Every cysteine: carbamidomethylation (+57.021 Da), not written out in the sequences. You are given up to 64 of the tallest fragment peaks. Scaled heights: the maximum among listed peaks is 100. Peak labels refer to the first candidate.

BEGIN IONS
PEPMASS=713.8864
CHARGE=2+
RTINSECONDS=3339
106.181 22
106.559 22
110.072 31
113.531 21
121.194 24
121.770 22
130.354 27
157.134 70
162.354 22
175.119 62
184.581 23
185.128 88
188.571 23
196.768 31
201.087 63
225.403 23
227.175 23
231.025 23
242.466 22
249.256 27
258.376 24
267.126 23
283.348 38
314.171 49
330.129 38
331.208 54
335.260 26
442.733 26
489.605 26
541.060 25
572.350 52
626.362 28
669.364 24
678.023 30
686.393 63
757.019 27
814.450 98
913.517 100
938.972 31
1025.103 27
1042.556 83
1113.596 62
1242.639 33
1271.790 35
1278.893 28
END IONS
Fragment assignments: a2 at 157.134, y1 at 175.119, b2 at 185.128, internal AE at 201.087, b3 at 314.171, internal EAE at 330.129, y3 at 331.208, y5 at 572.350, y6-NH3 at 669.364, y6 at 686.393, y7 at 814.450, y8 at 913.517, y9 at 1042.556, y10 at 1113.596, y11 at 1242.639
Hits:
* IAEAEVQNLQGVR (99%)
PTMs: none | Monoisotopic mass: 1425.7576 Da | Explained intensity: 55% | Protein match: ubiquitinyl hydrolase 1 (otud6b, A0A8C4H403) | Taxon: Dicentrarchus labrax | Measured neutral mass: 1425.758 Da

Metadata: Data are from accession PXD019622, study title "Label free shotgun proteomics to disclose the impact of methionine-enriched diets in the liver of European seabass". The sample is from Dicentrarchus labrax. Recorded for this sample: material: liver; time: 85 days of feeding. The peptides result from digestion with trypsin. Instrument | Q Exactive.